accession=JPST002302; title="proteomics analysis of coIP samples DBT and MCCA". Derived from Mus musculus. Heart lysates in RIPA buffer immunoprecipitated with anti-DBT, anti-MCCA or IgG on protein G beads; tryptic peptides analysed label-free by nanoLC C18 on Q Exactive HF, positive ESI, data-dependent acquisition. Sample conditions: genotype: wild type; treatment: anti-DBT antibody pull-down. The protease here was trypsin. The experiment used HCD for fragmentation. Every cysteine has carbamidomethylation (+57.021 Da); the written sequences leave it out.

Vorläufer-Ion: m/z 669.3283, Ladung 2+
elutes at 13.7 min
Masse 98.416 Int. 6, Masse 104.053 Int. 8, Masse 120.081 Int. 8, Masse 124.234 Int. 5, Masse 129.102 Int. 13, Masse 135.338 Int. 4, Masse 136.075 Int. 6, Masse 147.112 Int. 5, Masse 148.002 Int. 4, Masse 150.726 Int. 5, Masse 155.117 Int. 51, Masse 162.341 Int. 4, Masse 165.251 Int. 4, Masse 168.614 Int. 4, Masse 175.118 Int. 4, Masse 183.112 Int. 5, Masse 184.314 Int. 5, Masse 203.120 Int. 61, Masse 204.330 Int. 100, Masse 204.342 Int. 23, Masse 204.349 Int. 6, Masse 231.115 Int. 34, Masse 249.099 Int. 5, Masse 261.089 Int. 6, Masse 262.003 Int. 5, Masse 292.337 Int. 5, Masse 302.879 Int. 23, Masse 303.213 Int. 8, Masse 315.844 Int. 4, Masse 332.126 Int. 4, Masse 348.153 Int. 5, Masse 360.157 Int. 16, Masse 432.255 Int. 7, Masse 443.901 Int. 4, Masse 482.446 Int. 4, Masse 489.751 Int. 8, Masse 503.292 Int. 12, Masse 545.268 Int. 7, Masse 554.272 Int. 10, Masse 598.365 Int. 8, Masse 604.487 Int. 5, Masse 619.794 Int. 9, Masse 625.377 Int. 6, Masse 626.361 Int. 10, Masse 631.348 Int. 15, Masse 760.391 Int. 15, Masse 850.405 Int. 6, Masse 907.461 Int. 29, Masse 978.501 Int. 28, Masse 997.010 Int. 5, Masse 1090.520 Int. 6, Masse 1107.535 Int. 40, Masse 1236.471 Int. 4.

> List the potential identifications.
VMEAFEQAERK
Confidence in the match: 99%

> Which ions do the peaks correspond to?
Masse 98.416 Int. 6 [n/a], Masse 104.053 Int. 8 [Imm-M], Masse 120.081 Int. 8 [Imm-F], Masse 124.234 Int. 5 [n/a], Masse 129.102 Int. 13 [y(1)-H2O], Masse 135.338 Int. 4 [n/a], Masse 136.075 Int. 6 [n/a], Masse 147.112 Int. 5 [y(1)], Masse 148.002 Int. 4 [n/a], Masse 150.726 Int. 5 [n/a], Masse 155.117 Int. 51 [n/a], Masse 162.341 Int. 4 [n/a], Masse 165.251 Int. 4 [n/a], Masse 168.614 Int. 4 [n/a], Masse 175.118 Int. 4 [n/a], Masse 183.112 Int. 5 [n/a], Masse 184.314 Int. 5 [n/a], Masse 203.120 Int. 61 [a(2)], Masse 204.330 Int. 100 [n/a], Masse 204.342 Int. 23 [n/a], Masse 204.349 Int. 6 [n/a], Masse 231.115 Int. 34 [b(2)], Masse 249.099 Int. 5 [n/a], Masse 261.089 Int. 6 [int ME], Masse 262.003 Int. 5 [n/a], Masse 292.337 Int. 5 [n/a], Masse 302.879 Int. 23 [n/a], Masse 303.213 Int. 8 [y(2)], Masse 315.844 Int. 4 [n/a], Masse 332.126 Int. 4 [int MEA], Masse 348.153 Int. 5 [int EAF], Masse 360.157 Int. 16 [b(3)], Masse 432.255 Int. 7 [y(3)], Masse 443.901 Int. 4 [n/a], Masse 482.446 Int. 4 [n/a], Masse 489.751 Int. 8 [y(8)²⁺], Masse 503.292 Int. 12 [y(4)], Masse 545.268 Int. 7 [y(9)-H2O²⁺], Masse 554.272 Int. 10 [y(9)²⁺], Masse 598.365 Int. 8 [n/a], Masse 604.487 Int. 5 [n/a], Masse 619.794 Int. 9 [y(10)²⁺], Masse 625.377 Int. 6 [n/a], Masse 626.361 Int. 10 [n/a], Masse 631.348 Int. 15 [y(5)], Masse 760.391 Int. 15 [y(6)], Masse 850.405 Int. 6 [n/a], Masse 907.461 Int. 29 [y(7)], Masse 978.501 Int. 28 [y(8)], Masse 997.010 Int. 5 [n/a], Masse 1090.520 Int. 6 [y(9)-NH3], Masse 1107.535 Int. 40 [y(9)], Masse 1236.471 Int. 4 [n/a].